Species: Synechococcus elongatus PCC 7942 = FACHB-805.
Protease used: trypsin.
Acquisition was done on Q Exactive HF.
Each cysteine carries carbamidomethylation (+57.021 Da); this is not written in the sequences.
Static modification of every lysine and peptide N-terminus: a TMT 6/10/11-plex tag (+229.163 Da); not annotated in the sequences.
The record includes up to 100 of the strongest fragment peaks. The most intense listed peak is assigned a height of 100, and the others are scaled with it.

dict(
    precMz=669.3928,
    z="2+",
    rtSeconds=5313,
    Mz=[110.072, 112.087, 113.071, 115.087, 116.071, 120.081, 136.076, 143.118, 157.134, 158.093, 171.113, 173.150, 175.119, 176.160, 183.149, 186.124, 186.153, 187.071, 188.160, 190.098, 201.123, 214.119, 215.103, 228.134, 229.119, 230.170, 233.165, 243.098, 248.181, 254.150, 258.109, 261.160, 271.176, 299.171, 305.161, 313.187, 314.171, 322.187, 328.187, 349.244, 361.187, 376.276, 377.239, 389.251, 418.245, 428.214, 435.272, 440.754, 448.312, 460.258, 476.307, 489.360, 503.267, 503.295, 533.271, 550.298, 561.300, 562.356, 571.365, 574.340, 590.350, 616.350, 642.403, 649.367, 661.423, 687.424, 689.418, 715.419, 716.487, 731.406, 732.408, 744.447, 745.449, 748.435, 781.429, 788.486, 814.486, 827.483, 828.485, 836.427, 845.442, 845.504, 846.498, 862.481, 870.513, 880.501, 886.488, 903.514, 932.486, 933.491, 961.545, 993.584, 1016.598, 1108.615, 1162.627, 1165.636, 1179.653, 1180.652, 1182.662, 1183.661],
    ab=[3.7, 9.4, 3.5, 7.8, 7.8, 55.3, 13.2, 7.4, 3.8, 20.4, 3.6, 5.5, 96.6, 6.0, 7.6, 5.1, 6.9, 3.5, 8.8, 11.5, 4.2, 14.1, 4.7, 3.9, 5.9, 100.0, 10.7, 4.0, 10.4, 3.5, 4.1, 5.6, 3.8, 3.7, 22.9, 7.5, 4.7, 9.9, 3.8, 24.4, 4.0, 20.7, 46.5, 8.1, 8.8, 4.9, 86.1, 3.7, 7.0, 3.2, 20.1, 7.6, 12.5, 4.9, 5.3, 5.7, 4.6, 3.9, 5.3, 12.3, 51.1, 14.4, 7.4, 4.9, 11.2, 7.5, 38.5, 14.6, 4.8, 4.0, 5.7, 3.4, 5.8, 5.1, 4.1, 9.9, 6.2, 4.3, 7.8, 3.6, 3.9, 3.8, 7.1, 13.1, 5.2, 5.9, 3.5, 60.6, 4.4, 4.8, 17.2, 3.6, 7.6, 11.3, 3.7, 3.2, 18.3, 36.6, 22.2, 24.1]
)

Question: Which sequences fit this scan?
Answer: FVNVVDLFR
Chance of being right: 0.99

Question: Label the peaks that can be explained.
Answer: 230.17 [whole tag], 175.12 [y(1)], 435.27 [y(3)], 903.51 [b(6)], 120.08 [immonium F], 590.35 [b(3)], 377.24 [b(1)], 689.42 [b(4)], 349.24 [a(1)], 305.16 [y(2)-NH3], 158.09 [y(1)-NH3], 476.31 [b(2)], 961.55 [y(8)], 214.12 [internal VN], 862.48 [y(7)], 661.42 [a(4)], 233.17 [internal LF-CO], 788.49 [b(5)], 322.19 [y(2)], 112.09 [immonium R-NH3], 418.25 [y(3)-NH3], 1016.60 [b(7)], 313.19 [internal VNV], 448.31 [a(2)], 229.12 [internal DL], 550.30 [y(4)], 261.16 [internal LF], 533.27 [y(4)-NH3], 748.44 [y(6)], 186.12 [internal VN-CO], 428.21 [internal NVVD], 649.37 [y(5)], 215.10 [internal VD], 314.17 [internal VVD], 201.12 [internal DL-CO], 731.41 [y(6)-NH3], 562.36 [a(3)], 328.19 [internal VDL], 886.49 [b(6)-NH3]
Likely co-fragmented peptide: STVGIGTLLAEGIGDTIR/3 at m/z 668.05, with 389.25 [y(3)], 561.30 [y(5)], 574.34 [b(4)], 687.42 [b(5)], 744.45 [b(6)]